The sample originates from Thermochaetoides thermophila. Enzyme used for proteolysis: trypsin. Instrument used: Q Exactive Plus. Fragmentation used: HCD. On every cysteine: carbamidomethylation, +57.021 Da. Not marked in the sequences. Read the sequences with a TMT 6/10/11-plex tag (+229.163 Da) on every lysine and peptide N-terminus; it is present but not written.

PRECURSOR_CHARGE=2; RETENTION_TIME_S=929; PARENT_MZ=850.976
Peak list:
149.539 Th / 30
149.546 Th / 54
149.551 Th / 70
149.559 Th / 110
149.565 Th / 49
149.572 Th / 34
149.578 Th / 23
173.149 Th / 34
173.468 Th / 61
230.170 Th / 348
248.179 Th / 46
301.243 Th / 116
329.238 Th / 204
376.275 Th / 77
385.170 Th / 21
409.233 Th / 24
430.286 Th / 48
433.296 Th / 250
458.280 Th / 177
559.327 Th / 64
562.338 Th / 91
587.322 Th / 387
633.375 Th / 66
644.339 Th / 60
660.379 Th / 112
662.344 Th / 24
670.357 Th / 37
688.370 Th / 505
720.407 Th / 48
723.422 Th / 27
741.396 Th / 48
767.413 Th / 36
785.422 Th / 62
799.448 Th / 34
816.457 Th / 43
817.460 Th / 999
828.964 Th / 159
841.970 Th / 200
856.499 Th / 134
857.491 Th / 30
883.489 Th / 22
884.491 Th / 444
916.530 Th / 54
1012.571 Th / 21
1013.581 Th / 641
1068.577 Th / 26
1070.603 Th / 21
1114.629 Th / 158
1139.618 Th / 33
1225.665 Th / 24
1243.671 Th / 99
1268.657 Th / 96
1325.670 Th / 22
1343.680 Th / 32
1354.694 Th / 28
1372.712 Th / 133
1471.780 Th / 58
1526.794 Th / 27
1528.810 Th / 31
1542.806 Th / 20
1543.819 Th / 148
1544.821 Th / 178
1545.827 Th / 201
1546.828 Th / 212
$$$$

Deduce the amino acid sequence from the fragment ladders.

Neutral precursor mass: 1699.937 Da, from m/z 850.976 at charge 2+.

Series: y; read from: C-terminus; start: water plus a proton (19.018):
y1 376.275: +357.257 = K(+229.16)
y2 433.296: +57.021 = G
y3 562.338: +129.042 = E
y4 633.375: +71.037 = A
y5 720.407: +87.032 = S
y6 817.460: +97.053 = P
y7 916.530: +99.070 = V
y8 1013.581: +97.051 = P
y9 1114.629: +101.048 = T
y10 1243.671: +129.042 = E
y11 1372.712: +129.041 = E
Last y ion to whole peptide (MH+): 328.23 = V with the terminal +229.16

b ions, from the N-terminus, starting at a proton (1.007):
b1 329.238: +328.231 = V with the terminal +229.16
b2 458.280: +129.042 = E
b3 587.322: +129.042 = E
b4 688.370: +101.048 = T
b5 785.422: +97.052 = P
b6 884.491: +99.069 = V
b8 1068.577: +184.086 = a gap that could be P + S
b9 1139.618: +71.041 = A
b10 1268.657: +129.039 = E
b11 1325.670: +57.013 = G
Remainder from the last b ion to MH+ minus water: 357.26 = K(+229.16)

So the match is VEETPVPSAEGK, and its mass works out to 1699.940 Da.

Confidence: 99%
Peak assignments: {"376.28": "y1", "433.30": "y2", "562.34": "y3", "633.38": "y4", "720.41": "y5", "817.46": "y6", "409.23": "y6 2+", "916.53": "y7", "1013.58": "y8", "1114.63": "y9", "1243.67": "y10", "1372.71": "y11", "329.24": "b1", "458.28": "b2", "587.32": "b3", "688.37": "b4", "785.42": "b5", "884.49": "b6", "1068.58": "b8", "1139.62": "b9", "1268.66": "b10", "1325.67": "b11", "799.45": "y6-H2O", "1225.67": "y10-H2O", "1354.69": "y11-H2O", "670.36": "b4-H2O", "767.41": "b5-H2O", "301.24": "a1", "430.29": "a2", "559.33": "a3", "660.38": "a4", "856.50": "a6", "841.97": "precursor-H2O 2+", "385.17": "int. PSAE", "230.17": "cleaved tag"}